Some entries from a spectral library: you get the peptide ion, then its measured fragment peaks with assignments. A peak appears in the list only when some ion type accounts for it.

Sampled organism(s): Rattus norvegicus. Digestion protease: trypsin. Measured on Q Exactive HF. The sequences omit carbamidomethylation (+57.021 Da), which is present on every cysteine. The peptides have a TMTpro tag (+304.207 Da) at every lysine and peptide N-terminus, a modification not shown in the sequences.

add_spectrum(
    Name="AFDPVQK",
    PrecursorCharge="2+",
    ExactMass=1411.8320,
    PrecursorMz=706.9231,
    mz=[120.081, 305.215, 348.257, 376.252, 451.320, 562.352, 579.380, 638.348, 775.500],
    height=[118, 217, 98, 151, 1000, 92, 87, 692, 339],
    annotation=["immonium F", "tag ion", "a(1)", "b(1)", "y(1)", "y(2)-NH3", "y(2)", "b(3)", "y(4)"]
)
Probability correct: 0.95

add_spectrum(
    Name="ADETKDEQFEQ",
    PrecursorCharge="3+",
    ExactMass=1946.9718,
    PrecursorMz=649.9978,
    mz=[120.081, 147.076, 258.108, 305.214, 376.252, 491.279, 620.321, 1153.671, 1250.687, 1268.699, 1369.747, 1397.742, 1497.804, 1525.800, 1644.872, 1672.865],
    height=[689, 589, 333, 393, 214, 306, 239, 549, 146, 802, 175, 717, 371, 1000, 155, 152],
    annotation=["immonium F", "y(1)", "y(2)-H2O", "tag ion", "b(1)", "b(2)", "b(3)", "b(5)", "b(6)-H2O", "b(6)", "a(7)", "b(7)", "a(8)", "b(8)", "a(9)", "b(9)"]
)
Probability correct: 0.99